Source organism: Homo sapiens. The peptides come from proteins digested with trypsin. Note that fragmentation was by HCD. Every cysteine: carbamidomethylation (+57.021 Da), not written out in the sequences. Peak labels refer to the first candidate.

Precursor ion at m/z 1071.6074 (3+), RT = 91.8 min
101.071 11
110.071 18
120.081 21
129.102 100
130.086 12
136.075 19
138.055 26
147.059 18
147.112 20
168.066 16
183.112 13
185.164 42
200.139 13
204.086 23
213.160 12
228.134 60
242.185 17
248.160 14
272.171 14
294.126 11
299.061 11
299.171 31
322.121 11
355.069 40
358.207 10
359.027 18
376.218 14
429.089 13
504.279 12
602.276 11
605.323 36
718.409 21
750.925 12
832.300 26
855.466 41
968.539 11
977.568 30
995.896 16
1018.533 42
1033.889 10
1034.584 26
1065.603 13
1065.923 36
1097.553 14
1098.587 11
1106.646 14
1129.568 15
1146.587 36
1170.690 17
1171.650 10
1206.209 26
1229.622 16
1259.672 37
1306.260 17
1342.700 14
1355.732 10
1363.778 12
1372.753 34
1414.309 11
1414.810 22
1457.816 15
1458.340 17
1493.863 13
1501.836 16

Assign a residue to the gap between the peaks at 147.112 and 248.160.
gap=101.048; residue=threonine (T); residue mass=101.048

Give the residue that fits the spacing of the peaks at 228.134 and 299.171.
A difference of 71.037 is observed; it matches alanine (A), residue mass 71.037.

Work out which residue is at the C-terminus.
Lysine, K.

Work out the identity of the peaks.
129.102 y1-H2O, 228.134 b2, 185.164 internal IV-CO, 1018.533 y8, 855.466 y7, 1259.672 y10, 1146.587 y9, 605.323 y5, 1065.923 prec-NH3^3, 1372.753 y11, 299.171 b3, 977.568 b19^2, 1206.209 y21^2, 1414.810 y25^2 13C, 718.409 y6, 147.112 y1, 136.075 immonium Y, 110.071 immonium H, 242.185 internal LK, 1306.260 y23^2, 1170.690 y20^2, 995.896 y27^3, 1229.622 b12, 1129.568 y9-NH3, 1457.816 y26^2, 1106.646 y19^2, 376.218 y3, 248.160 y2, 1065.603 prec-H2O^3, 200.139 a2, 504.279 y4, 130.086 y1-NH3, 1363.778 y24^2, 750.925 y12^2, 213.160 internal IV, 1414.309 y25^2, 101.071 immonium Q, 602.276 b6, 358.207 y3-H2O, 1355.732 y11-NH3

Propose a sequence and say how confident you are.
INASTDSLAKDLIVSALKLIQYHLTQQTK (very likely, 90%)